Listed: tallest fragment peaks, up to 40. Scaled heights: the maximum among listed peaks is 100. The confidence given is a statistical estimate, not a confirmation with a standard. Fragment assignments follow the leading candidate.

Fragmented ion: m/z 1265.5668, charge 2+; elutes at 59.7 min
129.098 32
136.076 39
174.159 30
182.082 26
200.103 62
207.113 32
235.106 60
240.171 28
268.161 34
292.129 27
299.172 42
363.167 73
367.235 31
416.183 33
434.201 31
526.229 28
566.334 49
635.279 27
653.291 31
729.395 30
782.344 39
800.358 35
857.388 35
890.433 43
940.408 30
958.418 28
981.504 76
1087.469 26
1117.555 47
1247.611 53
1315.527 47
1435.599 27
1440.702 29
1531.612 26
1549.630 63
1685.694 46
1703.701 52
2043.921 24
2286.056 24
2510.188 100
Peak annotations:
y1 +Y 182.082
y3 +YA 416.183
y9 981.504
b2 +FS 235.106
b6 653.291
b7 +F 800.358
b8 +G 857.388
b9 +T 958.418
b14 1435.599
b15 +N 1549.630
b17 +PG 1703.701
y4-H2O 526.229
b6-H2O 635.279
b7-H2O 782.344
b9-H2O 940.408
b10-H2O 1087.469
b15-H2O 1531.612
b17-H2O 1685.694
a2 207.113
internal AQ 200.103
internal QY 292.129
internal VAQ 299.172
internal AQY 363.167
internal PGIV 367.235
internal AQYA 434.201
imm(Y) 136.076
Candidates, best first:
#1 FSPYGTFGTM[Oxidation]SGGENPGIVAQYAY | 90%
PTMs: oxidation on M10; Molecular formula: C115H160N26O37S; Calculated monoisotopic mass: 2529.1158 Da; Precursor mass error: +1.3 ppm; Bond coverage: 10 of 23; Termini: one end was not made by the enzyme

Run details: Proteolysis: trypsin.